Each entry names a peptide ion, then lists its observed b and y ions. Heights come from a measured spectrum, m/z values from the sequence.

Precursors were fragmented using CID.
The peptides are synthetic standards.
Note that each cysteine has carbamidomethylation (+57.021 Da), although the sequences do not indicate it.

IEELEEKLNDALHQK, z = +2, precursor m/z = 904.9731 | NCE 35
275.171 5 y2
372.177 26 b3
412.230 35 y3
413.214 5 y7++
469.756 1 y8++
485.261 11 b4
525.314 17 y4
533.804 3 y9++
596.352 88 y5
598.325 9 y10++
607.301 1 b10++
614.303 13 b5
642.820 1 b11++
662.846 6 y11++
699.362 2 b12++
711.378 43 y6
719.388 44 y12++
743.346 21 b6
767.891 31 b13++
783.910 75 y13++
825.421 71 y7
831.920 65 b14++
848.431 17 y14++
871.441 15 b7
938.505 97 y8
984.525 44 b8
1066.600 67 y9
1098.568 20 b9
1195.643 70 y10
1213.595 100 b10
1284.632 14 b11
1324.686 31 y11
1397.716 43 b12
1437.770 9 y12
1534.775 53 b13
1566.812 4 y13
1662.833 2 b14

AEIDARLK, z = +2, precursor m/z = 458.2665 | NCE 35
147.113 3 y1
201.087 49 b2
244.171 6 y4++
260.197 3 y2
301.685 3 y5++
314.171 5 b3
328.672 2 b6++
358.227 100 y6++
416.298 6 y3
422.748 31 y7++
429.198 15 b4
487.335 52 y4
602.362 72 y5
656.336 6 b6
715.446 71 y6
769.420 12 b7

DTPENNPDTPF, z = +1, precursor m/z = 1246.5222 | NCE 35
576.266 17 y5
671.263 10 b6
690.309 6 y6
768.316 12 b7
804.352 5 y7
883.343 5 b8
933.395 1 y8
984.391 100 b9
1030.448 73 y9
1081.443 20 b10
1131.495 5 y10

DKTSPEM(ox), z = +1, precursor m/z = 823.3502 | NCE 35
295.096 3 y2
345.177 2 b3
392.149 100 y3
432.209 15 b4
479.181 25 y4
580.228 11 y5
658.304 27 b6
708.323 19 y6

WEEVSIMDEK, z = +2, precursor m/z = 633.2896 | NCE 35
276.155 9 y2
316.129 30 b2
391.182 11 y3
411.207 1 y7++
445.172 20 b3
475.729 2 y8++
522.223 21 y4
544.240 22 b4
722.339 52 y6
744.356 5 b6
821.407 30 y7
875.397 3 b7
950.450 100 y8
990.424 13 b8
1079.493 9 y9
1119.466 5 b9

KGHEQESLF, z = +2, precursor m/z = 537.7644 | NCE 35
166.086 5 y1
279.170 4 y2
323.183 3 b3
355.167 1 b6++
398.683 9 b7++
452.225 4 b4
455.225 100 b8++
495.245 1 y4
580.284 3 b5
623.304 2 y5
709.326 8 b6
796.358 14 b7
909.442 22 b8

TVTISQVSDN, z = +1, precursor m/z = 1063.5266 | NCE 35
415.255 1 b4
434.188 4 y4
502.287 3 b5
562.247 17 y5
630.346 31 b6
649.279 36 y6
729.414 100 b7
762.363 19 y7
816.446 17 b8
863.411 42 y8
931.473 71 b9

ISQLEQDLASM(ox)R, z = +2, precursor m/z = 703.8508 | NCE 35
322.154 11 y2
329.182 22 b3
354.671 3 y6++
409.186 100 y3
418.700 1 y7++
442.266 20 b4
480.223 88 y4
483.221 2 y8++
539.763 2 y9++
571.309 30 b5
593.308 42 y5
603.793 52 y10++
647.309 18 y11++
708.334 6 y6
814.394 27 b7
836.393 88 y7
927.478 32 b8
965.436 96 y8
998.515 52 b9
1078.520 51 y9
1085.547 6 b10
1206.578 4 y10
1232.583 7 b11
1293.610 2 y11

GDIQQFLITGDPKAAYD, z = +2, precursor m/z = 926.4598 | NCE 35
297.108 8 y2
368.145 5 y3
414.198 2 b4
439.182 2 y4
525.759 2 y10++
542.257 5 b5
567.277 3 y5
664.330 98 y6
689.325 13 b6
719.864 1 y13++
742.891 3 b14++
778.409 33 b15++
779.357 25 y7
783.894 6 y14++
802.409 32 b7
836.378 44 y8
840.436 2 y15++
859.941 100 b16++
897.949 13 y16++
915.493 40 b8
937.426 41 y9
1016.541 37 b9
1050.510 30 y10
1073.563 11 b10
1163.594 17 y11
1188.589 42 b11
1310.663 13 y12
1413.737 6 b13
1438.721 5 y13
1484.774 7 b14
1555.812 19 b15

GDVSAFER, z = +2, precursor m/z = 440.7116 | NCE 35
173.056 4 b2
175.119 4 y1
272.124 27 b3
304.162 8 y2
305.153 1 y5++
354.687 49 y6++
359.156 18 b4
412.201 16 y7++
430.193 28 b5
451.230 57 y3
522.267 45 y4
577.262 5 b6
609.299 100 y5
706.304 7 b7
708.367 16 y6

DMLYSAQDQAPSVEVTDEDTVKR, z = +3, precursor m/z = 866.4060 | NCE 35
247.075 1 b2
360.159 9 b3
482.241 1 y8++
523.222 5 b4
596.296 1 y10++
610.254 3 b5
681.291 4 b6
737.873 18 y13++
747.400 19 y6
773.391 15 y14++
809.350 3 b7
837.421 12 y15++
894.934 27 y16++
924.377 2 b8
958.963 27 y17++
994.482 33 y18++
1037.998 100 y19++
1052.435 2 b9
1119.530 54 y20++
1123.472 4 b10
1176.072 7 y21++